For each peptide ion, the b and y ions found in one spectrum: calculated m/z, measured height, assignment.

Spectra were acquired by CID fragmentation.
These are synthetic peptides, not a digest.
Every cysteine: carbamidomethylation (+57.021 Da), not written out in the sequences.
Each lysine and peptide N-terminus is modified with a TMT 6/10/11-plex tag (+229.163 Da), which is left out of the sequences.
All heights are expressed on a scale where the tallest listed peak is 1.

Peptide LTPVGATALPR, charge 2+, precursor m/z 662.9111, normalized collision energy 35
272.1717;0.07[y2] 343.2543;0.34[b1] 385.2558;0.18[y3] 441.2638;0.01[y9++] 444.3019;0.41[b2] 456.2929;0.05[y4]
491.7876;0.02[y10++] 541.3547;0.03[b3] 557.3406;0.07[y5] 628.3777;0.06[y6] 640.4232;0.92[b4] 685.3992;0.15[y7]
697.4446;0.05[b5] 768.4817;0.05[b6] 784.4676;0.04[y8] 869.5294;0.05[b7] 881.5203;1.00[y9] 940.5665;0.35[b8]
982.5680;0.56[y10] 1053.6505;0.27[b9] 1150.7034;0.07[b10]

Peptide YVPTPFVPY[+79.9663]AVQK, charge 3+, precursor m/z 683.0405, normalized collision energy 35
376.2757;0.17[y1] 459.2384;0.01[y5++] 492.3019;0.03[b2] 504.3343;0.05[y2] 507.7648;1.00[y6++] 557.2990;0.14[y7++]
589.3547;0.02[b3] 603.4027;0.03[y3] 630.8332;0.03[y8++] 674.4398;0.11[y4] 690.4024;0.04[b4] 787.4551;0.01[b5]
827.9440;0.01[y12++] 917.4695;0.09[y5] 934.5236;0.07[b6] 1014.5223;0.16[y6] 1033.5920;0.40[b7]

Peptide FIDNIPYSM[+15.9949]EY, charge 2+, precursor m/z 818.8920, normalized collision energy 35
377.2386;0.02[b1] 458.1591;0.02[y3] 490.3227;0.05[b2] 545.1912;0.05[y4] 605.3496;0.02[b3] 719.3926;0.11[b4]
832.4766;1.00[b5] 918.3914;0.01[y7] 1092.5928;0.09[b7] 1147.4612;0.05[y9] 1179.6248;0.04[b8] 1326.6602;0.05[b9]

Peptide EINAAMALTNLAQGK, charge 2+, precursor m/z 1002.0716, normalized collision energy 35
359.2128;0.23[b1] 376.2757;0.11[y1] 433.2972;0.31[y2] 472.2969;0.24[b2] 561.3558;0.25[y3] 586.3398;0.41[b3]
632.3929;0.42[y4] 657.3769;0.47[b4] 728.4140;0.74[b5] 745.4769;0.25[y5] 859.5199;1.00[y6] 930.4916;0.78[b7]
960.5676;0.71[y7] 1043.5757;0.46[b8] 1073.6516;0.50[y8] 1144.6887;0.78[y9] 1258.6663;0.19[b10] 1275.7292;0.50[y10]
1346.7664;0.44[y11] 1371.7504;0.22[b11] 1417.8035;0.20[y12] 1442.7875;0.17[b12] 1531.8464;0.23[y13] 1570.8461;0.13[b13]
1627.8676;0.05[b14] 1644.9304;0.13[y14]

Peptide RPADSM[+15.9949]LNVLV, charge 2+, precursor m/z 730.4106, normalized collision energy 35
231.1703;0.01[y2] 386.2713;0.05[b1] 444.2816;0.02[y4] 508.7735;0.02[b7++] 557.3657;0.07[y5] 565.7949;0.24[b8++]
615.3291;0.72[b9++] 669.3881;0.27[b4] 671.8712;1.00[b10++] 791.4332;0.05[y7] 1016.5396;0.02[b7] 1074.5499;0.03[y10]
1130.5825;0.02[b8] 1229.6510;0.04[b9]

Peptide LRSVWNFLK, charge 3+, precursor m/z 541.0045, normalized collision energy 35
245.1835;0.02[y2++] 250.1813;0.06[b2++] 293.6974;0.12[b3++] 318.7177;0.06[y3++] 343.2543;0.12[b1] 375.7392;0.08[y4++]
376.2757;1.00[y1] 436.2712;0.18[b5++] 468.7789;0.10[y5++] 489.3598;0.94[y2] 493.2927;0.69[b6++] 499.3554;0.12[b2]
518.3130;0.12[y6++] 566.8269;0.57[b7++] 586.3874;0.10[b3] 623.3689;0.31[b8++] 636.4282;0.51[y3] 639.8796;0.16[y8++]
685.4558;0.06[b4] 750.4711;0.22[y4] 871.5352;0.06[b5] 936.5505;0.06[y5] 985.5781;0.08[b6] 1035.6189;0.04[y6]
1122.6509;0.02[y7] 1132.6465;0.06[b7] 1245.7306;0.04[b8]

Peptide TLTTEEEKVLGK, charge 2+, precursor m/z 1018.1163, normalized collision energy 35
331.2179;0.16[b1] 376.2757;0.28[y1] 433.2972;0.83[y2] 444.3019;0.31[b2] 545.3496;0.35[b3] 546.3813;0.72[y3]
566.3787;0.19[y6++] 630.9000;0.27[y7++] 645.4497;0.44[y4] 646.3973;0.25[b4] 695.4213;0.28[y8++] 745.9451;0.65[y9++]
775.4399;0.54[b5] 796.4690;0.23[y10++] 801.9714;0.58[b10++] 830.4821;0.22[b11++] 853.0110;0.50[y11++] 904.4825;0.71[b6]
1002.7076;0.63[y5] 1033.5251;0.53[b7] 1131.7501;0.58[y6] 1260.7927;0.76[y7] 1389.8353;0.45[y8] 1390.7830;0.76[b8]
1489.8514;0.96[b9] 1490.8831;1.00[y9] 1591.9307;0.61[y10] 1602.9354;0.99[b10] 1659.9569;0.34[b11] 1705.0148;0.32[y11]

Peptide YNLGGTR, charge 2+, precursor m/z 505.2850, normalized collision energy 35
175.1190;0.43[y1] 276.1666;0.03[y2] 333.1881;0.04[y3] 390.2096;0.26[y4] 393.2336;0.47[b1] 507.2765;0.24[b2]
617.3365;0.66[y6] 620.3605;0.71[b3] 677.3820;1.00[b4] 734.4034;0.90[b5] 835.4511;0.88[b6]

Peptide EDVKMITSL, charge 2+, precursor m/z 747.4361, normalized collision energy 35
359.2128;0.12[b1] 465.7867;0.35[b4++] 474.2397;0.76[b2] 531.3069;1.00[b5++] 573.3082;0.48[b3] 587.8489;0.86[b6++]
638.3728;0.96[b7++] 681.8888;0.88[b8++] 921.5640;0.17[y6] 930.5660;0.05[b4] 1020.6324;0.51[y7] 1061.6066;0.05[b5]
1135.6594;0.12[y8] 1174.6906;0.05[b6]

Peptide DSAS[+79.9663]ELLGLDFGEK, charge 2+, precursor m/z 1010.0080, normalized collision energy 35
345.1971;0.14[b1] 376.2757;0.51[y1] 432.2292;0.04[b2] 497.7740;0.03[y7++] 503.2663;0.14[b3] 505.3183;0.08[y2]
554.3160;0.04[y8++] 562.3398;0.10[y3] 610.8580;0.07[y9++] 670.2646;0.08[b4] 675.3793;0.10[y10++] 709.4082;0.70[y4]
794.3971;0.15[y12++] 799.3073;0.14[b5] 824.4351;0.40[y5] 837.9131;0.15[y13++] 912.3913;1.00[b6] 937.5192;0.44[y6]
994.5406;0.60[y7] 1025.4753;0.12[b7] 1082.4968;0.14[b8] 1107.6248;0.27[y8] 1195.5809;0.16[b9] 1220.7089;0.21[y9]
1310.6078;0.19[b10] 1349.7513;0.18[y10] 1457.6763;0.05[b11] 1514.6978;0.03[b12] 1516.7498;0.05[y11] 1587.7869;0.03[y12]
1643.7404;0.14[b13] 1674.8188;0.10[y13]

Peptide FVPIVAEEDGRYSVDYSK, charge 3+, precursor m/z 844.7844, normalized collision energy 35
313.6892;0.01[y3++] 376.2757;0.14[y1] 377.2386;0.23[b1] 463.3078;0.08[y2] 464.2529;0.01[y6++] 476.3070;0.27[b2]
545.7845;0.01[y7++] 573.3598;0.02[b3] 623.8351;0.06[y8++] 626.3711;0.70[y3] 652.3458;1.00[y9++] 686.4438;0.14[b4]
709.8593;0.14[y10++] 721.8957;0.12[b11++] 741.3980;0.10[y4] 774.3806;0.18[y11++] 785.5123;0.12[b5] 803.4274;0.09[b12++]
856.5494;0.03[b6] 874.4205;0.08[y13++] 896.4776;0.05[b14++] 923.9547;0.05[y14++] 927.4985;0.06[y6] 953.9910;0.98[b15++]
980.4967;0.04[y15++] 985.5920;0.10[b7] 1029.0231;0.99[y16++] 1035.5227;0.07[b16++] 1079.0387;0.26[b17++] 1090.5618;0.08[y7]
1114.6345;0.06[b8] 1229.6615;0.34[b9] 1286.6830;0.04[b10] 1303.6843;0.05[y9] 1442.7841;0.01[b11] 1906.9749;0.01[b15]